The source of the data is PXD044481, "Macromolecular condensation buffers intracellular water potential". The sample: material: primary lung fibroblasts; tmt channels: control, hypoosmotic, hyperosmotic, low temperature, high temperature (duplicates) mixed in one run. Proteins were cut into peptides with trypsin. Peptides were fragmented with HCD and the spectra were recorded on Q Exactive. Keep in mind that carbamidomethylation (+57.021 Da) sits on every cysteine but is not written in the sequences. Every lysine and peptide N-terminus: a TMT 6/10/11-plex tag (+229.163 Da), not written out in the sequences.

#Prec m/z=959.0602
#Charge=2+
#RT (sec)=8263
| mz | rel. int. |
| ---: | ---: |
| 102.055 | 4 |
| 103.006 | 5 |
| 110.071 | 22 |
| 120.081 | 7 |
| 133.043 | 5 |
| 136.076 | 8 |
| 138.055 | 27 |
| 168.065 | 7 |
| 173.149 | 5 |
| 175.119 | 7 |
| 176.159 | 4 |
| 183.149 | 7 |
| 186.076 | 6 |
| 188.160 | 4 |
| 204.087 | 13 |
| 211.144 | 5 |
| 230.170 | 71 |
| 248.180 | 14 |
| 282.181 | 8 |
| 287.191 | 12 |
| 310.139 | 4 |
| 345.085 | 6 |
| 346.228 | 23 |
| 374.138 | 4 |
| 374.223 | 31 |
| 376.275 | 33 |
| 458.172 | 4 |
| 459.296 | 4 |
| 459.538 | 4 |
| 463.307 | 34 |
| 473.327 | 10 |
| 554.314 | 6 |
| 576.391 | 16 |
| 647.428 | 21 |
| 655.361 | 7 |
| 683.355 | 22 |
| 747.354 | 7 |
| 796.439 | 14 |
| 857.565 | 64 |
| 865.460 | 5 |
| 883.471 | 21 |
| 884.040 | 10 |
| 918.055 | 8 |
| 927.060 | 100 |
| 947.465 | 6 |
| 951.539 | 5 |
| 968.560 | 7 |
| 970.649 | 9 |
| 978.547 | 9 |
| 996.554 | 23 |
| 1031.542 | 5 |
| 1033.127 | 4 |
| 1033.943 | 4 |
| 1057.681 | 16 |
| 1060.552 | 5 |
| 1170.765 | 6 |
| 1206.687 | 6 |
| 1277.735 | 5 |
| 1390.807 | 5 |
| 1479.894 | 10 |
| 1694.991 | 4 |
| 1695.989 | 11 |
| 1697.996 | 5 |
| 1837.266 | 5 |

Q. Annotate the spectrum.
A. {"102.055": "E immonium", "230.170": "tag ion", "282.181": "internal PIA", "287.191": "b1", "346.228": "a2", "374.138": "internal PM[+15.9949]E", "374.223": "b2", "376.275": "y1", "463.307": "y2", "554.314": "b4-CH4SO", "576.391": "y3", "647.428": "y4", "683.355": "b5-CH4SO", "747.354": "b5", "796.439": "b6-CH4SO", "857.565": "y6", "883.471": "b7-CH4SO", "927.060": "precursor-CH4SO++", "947.465": "b7", "970.649": "y7", "996.554": "b8-CH4SO", "1057.681": "y8", "1060.552": "b8", "1170.765": "y9", "1206.687": "b10-CH4SO", "1277.735": "b11-CH4SO", "1390.807": "b12-CH4SO", "1479.894": "y12-CH4SO"}

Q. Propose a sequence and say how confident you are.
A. GSPM[+15.9949]EISLPIALSK (99%)

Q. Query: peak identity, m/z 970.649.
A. For m/z 970.649, the assignment is y7: the last 7 residues (LPIALSK), charge 1+.

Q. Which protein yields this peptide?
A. Leukotriene A-4 hydrolase (Lta4h, P24527), residues 84 to 97.

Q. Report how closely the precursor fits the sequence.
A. Against the calculated m/z of 959.0602, the error is 0.0 ppm.